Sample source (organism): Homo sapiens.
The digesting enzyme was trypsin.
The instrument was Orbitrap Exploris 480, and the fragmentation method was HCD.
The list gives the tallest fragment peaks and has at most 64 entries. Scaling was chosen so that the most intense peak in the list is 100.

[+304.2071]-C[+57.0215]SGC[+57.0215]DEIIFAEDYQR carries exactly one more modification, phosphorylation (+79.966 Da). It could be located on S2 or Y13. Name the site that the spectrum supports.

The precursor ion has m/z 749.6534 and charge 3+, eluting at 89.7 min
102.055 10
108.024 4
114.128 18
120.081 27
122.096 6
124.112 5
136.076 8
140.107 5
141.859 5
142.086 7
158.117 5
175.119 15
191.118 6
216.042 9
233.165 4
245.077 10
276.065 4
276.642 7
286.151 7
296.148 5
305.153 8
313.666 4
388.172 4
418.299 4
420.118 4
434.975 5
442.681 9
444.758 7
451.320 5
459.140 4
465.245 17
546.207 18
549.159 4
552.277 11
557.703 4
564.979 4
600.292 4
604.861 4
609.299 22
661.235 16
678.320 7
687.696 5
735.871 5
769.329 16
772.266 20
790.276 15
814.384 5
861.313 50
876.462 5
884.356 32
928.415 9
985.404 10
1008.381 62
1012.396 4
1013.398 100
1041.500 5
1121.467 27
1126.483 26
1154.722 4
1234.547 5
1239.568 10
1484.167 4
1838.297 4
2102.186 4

Answer: Y13 ([+304.2071]-C[+57.0215]SGC[+57.0215]DEIIFAEDY[+79.9663]QR). A modification at Y13 accounts for y6 at 861.313, y7 at 1008.381 and b6 at 1013.398, whereas one at S2 does not.

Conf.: 0.99
Peak assignments:
175.119 y1
546.207 y3
661.235 y4
790.276 y5
861.313 y6
1008.381 y7
1121.467 y8
1234.547 y9
465.245 b1
552.277 b2
609.299 b3
769.329 b4
884.356 b5
1013.398 b6
1126.483 b7
1239.568 b8
286.151 y2-NH3
772.266 y5-H2O
985.404 a6
245.077 int(DE)
276.065 int(C[+57.0215]D)
420.118 int(SGC[+57.0215]D)
102.055 immonium E
120.081 immonium F
136.076 immonium Y
216.042 immonium Y(ph)